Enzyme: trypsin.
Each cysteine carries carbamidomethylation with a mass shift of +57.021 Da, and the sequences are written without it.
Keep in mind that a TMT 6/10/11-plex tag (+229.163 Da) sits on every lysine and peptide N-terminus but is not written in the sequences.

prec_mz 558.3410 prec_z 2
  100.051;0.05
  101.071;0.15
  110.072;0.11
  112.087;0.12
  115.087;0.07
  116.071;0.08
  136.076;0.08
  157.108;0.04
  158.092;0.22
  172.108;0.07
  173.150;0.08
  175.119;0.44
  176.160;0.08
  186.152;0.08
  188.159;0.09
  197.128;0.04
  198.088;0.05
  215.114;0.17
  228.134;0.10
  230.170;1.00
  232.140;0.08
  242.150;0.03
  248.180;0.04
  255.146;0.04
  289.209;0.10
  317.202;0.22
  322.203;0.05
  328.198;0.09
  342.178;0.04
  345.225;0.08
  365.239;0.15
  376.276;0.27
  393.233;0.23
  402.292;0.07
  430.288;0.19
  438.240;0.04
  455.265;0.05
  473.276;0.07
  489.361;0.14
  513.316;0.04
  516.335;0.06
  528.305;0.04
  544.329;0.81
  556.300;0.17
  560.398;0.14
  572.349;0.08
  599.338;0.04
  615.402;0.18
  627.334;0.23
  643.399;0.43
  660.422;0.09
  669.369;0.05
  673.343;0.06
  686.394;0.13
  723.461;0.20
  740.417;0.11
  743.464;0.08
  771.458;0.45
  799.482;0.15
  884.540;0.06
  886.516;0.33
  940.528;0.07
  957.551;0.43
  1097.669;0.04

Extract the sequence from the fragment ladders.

With m/z 558.3410 and charge 2+, the precursor has a neutral mass of 1114.667 Da.

With water plus a proton (19.018) as the starting point, the y ladder from the C-terminus reads:
y1 175.119: +156.101 = R
y2 232.140: +57.021 = G
y3 345.225: +113.085 = L/I
y5 572.349: +227.124 = a gap, perhaps A + R, or L/I + N, or Q + V
y6 686.394: +114.045 = N
y7 799.482: +113.088 = L/I
Taking the last y ion from MH+ leaves 316.19 = S with the terminal +229.16

Stepping through the b ions from the N-terminus, beginning from a proton (1.007):
b1 317.202: +316.195 = S with the terminal +229.16
b2 430.288: +113.086 = L/I
b3 544.329: +114.041 = N
b4 643.399: +99.070 = V
b5 771.458: +128.059 = Q
b6 884.540: +113.082 = L/I
Delta (MH+ - H2O - last b): 213.12 = a gap, perhaps G + R, or N + V

SLNVQLGR, calculated mass 1114.666 Da, is the peptide that was matched. The mass differences alone cannot distinguish L from I.

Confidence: very high
Peak annotations: Imm-Q 101.07, Imm-R-NH3 112.09, y1-H2O 157.11, y1-NH3 158.09, y1 175.12, y2-NH3 215.11, LN internal 228.13, intact tag 230.17, y2 232.14, QL internal 242.15, a1 289.21, b1 317.20, y3-NH3 328.20, NVQ internal 342.18, y3 345.23, a2 402.29, b2 430.29, LNVQ internal 455.27, a3 516.34, b3 544.33, y5 572.35, a4 615.40, b4 643.40, y6-NH3 669.37, y6 686.39, a5 743.46, b5 771.46, y7 799.48, b6 884.54